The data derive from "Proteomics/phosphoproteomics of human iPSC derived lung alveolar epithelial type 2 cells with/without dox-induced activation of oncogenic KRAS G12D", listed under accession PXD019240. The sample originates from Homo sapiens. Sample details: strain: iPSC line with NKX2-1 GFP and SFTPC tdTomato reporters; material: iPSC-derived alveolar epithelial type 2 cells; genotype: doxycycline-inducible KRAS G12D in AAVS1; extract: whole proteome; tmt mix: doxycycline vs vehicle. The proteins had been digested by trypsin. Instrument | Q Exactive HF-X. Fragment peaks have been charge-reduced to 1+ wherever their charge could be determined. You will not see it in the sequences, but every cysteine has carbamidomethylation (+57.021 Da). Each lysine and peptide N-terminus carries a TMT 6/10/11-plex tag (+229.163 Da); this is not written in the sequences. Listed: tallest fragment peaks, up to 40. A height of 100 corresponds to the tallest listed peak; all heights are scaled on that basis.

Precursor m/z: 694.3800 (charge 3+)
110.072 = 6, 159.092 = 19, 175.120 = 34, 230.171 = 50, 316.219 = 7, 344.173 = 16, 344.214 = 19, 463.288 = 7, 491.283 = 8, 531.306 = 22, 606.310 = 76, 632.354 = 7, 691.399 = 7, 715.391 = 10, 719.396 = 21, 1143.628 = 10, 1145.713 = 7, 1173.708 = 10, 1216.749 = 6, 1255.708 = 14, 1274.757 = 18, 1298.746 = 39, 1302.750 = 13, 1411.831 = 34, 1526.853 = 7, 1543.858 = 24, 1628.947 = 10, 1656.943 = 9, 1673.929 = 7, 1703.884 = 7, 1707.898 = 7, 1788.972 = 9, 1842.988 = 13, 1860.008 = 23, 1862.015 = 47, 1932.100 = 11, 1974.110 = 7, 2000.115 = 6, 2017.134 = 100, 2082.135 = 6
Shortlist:
#1 NFDIPKEM[+15.9949]TGIWR	99%
Modifications: oxidation on M8; Monoisotopic mass: 2080.1181 Da; Mass error: +0.0 ppm; Bond coverage: 9 of 12; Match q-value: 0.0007; Organism: Homo sapiens; Precursor neutral mass: 2080.118 Da; Order not shown by the fragments: P5-K6, G10-W12
Fragment matches:
- 159.09: imm. W
- 175.12: y(1)
- 230.17: cleaved tag
- 316.22: a(1)
- 344.17: y(2)-NH3
- 344.21: b(1)
- 463.29: a(2)
- 491.28: b(2)
- 531.31: y(4)
- 606.31: b(3)
- 632.35: y(5)
- 691.40: a(4)
- 715.39: y(6)-CH4SO
- 719.40: b(4)
- 1145.71: a(6)
- 1173.71: b(6)
- 1274.76: a(7)
- 1298.75: y(9)-CH4SO
- 1302.75: b(7)
- 1411.83: y(10)-CH4SO
- 1526.85: y(11)-CH4SO
- 1543.86: b(10)-CH4SO
- 1656.94: b(11)-CH4SO
- 1673.93: y(12)-CH4SO